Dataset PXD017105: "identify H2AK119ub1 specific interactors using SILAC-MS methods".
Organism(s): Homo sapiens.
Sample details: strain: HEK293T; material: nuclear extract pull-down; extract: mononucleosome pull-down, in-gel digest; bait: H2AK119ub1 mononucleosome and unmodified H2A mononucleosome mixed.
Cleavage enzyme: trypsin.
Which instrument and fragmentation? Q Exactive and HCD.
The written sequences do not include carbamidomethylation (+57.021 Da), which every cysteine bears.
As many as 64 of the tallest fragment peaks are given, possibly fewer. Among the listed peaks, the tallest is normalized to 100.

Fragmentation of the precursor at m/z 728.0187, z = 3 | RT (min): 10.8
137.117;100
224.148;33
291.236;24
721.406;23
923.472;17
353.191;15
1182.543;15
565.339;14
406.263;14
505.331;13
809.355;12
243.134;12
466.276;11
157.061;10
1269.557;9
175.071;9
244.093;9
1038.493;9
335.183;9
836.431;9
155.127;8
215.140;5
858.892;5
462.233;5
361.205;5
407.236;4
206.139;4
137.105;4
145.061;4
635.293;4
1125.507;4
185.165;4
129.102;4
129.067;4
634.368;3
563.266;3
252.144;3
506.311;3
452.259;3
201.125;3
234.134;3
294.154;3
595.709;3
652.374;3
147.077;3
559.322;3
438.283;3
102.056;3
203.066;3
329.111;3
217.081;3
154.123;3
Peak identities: 102.056 -> immonium E, 137.117 -> y1-H2O, 145.061 -> int(SG), 147.077 -> int(SS-CO), 155.127 -> y1, 157.061 -> int(SS-H2O), 175.071 -> int(SS), 203.066 -> int(SD), 206.139 -> b2-H2O, 215.140 -> int(EL-CO), 217.081 -> int(SE), 224.148 -> b2, 243.134 -> int(EL), 252.144 -> int(DK[Label:13C(6)15N(2)]), 291.236 -> y2, 335.183 -> b3-H2O, 353.191 -> b3, 361.205 -> y6²⁺, 406.263 -> y3, 438.283 -> a4, 462.233 -> y8²⁺, 466.276 -> b4, 505.331 -> y4, 563.266 -> y10²⁺, 565.339 -> b5, 634.368 -> y5, 635.293 -> y12²⁺, 652.374 -> b6, 721.406 -> y6, 809.355 -> y16²⁺, 836.431 -> y7, 858.892 -> y17²⁺, 923.472 -> y8, 1038.493 -> y9, 1182.543 -> y11
Candidates: {"SK[Label:13C(6)15N(2)]ELVSSSSSGSDSDSEVDK[Label:13C(6)15N(2)]K[Label:13C(6)15N(2)]": "99%"}
PTMs: a heavy SILAC label on K2, a heavy SILAC label on K20 and a heavy SILAC label on K21 | Molecular formula: C67[13C]18H144N18[15N]6O41 | Calculated monoisotopic mass: 2181.0347 Da | Mass error: -0.2 ppm | Species: Homo sapiens | Neutral mass: 2181.034 Da